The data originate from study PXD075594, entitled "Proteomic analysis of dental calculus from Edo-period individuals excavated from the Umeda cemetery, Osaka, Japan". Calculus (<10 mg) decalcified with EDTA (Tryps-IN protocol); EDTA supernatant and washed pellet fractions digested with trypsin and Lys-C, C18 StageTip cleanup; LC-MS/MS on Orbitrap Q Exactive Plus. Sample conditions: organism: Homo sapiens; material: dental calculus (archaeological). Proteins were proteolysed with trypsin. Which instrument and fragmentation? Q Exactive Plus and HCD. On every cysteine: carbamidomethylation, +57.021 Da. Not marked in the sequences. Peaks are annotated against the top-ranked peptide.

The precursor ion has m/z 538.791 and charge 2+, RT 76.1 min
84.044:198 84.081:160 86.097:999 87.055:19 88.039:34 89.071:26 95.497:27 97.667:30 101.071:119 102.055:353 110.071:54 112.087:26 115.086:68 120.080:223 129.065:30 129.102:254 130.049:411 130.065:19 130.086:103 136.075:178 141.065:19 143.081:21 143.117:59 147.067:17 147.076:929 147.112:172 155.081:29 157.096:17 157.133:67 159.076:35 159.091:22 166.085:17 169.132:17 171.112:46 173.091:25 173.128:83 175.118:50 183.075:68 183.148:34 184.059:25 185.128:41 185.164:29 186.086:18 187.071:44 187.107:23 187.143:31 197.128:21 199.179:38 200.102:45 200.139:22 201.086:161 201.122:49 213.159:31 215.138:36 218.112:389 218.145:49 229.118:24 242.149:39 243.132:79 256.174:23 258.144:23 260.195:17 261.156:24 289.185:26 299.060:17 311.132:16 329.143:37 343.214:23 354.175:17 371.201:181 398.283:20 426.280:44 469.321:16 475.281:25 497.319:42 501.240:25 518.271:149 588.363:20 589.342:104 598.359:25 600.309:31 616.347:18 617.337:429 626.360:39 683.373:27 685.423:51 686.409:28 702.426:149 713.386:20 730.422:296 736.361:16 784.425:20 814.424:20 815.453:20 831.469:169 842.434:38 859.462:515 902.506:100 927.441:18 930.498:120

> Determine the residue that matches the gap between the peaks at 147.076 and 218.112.
Gap 71.036: alanine (A), residue mass 71.037.

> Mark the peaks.
y1+ = 147.076, y2+ = 218.112, b2+ = 256.174, b3+ = 371.201, b4+ = 518.271, b5+ = 617.337, b6+ = 730.422, b7+ = 859.462, b8+ = 930.498, y1-H2O+ = 129.065, y1-NH3+ = 130.049, y2-H2O+ = 200.102, y2-NH3+ = 201.086, y3-H2O+ = 329.143, b3-NH3+ = 354.175, b4-NH3+ = 501.240, b5-NH3+ = 600.309, b7-NH3+ = 842.434, a5+ = 589.342, a6+ = 702.426, a7+ = 831.469, a8+ = 902.506, int(VI-CO) = 185.164, int(VI) = 213.159, int(IE-CO) = 215.138, int(IE) = 243.132, imm(E-H2O) = 84.044, imm(L/I) = 86.097, imm(D) = 88.039, imm(Q) = 101.071, imm(E) = 102.055, imm(R-NH3) = 112.087, imm(F) = 120.080

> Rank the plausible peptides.
  RVDFVIEAQ (0.99)

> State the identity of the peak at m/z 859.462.
m/z 859.462 represents b7+, namely the first 7 residues (RVDFVIE), charge 1+.

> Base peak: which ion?
m/z 86.097 represents imm(L/I), namely the immonium ion of leucine or isoleucine.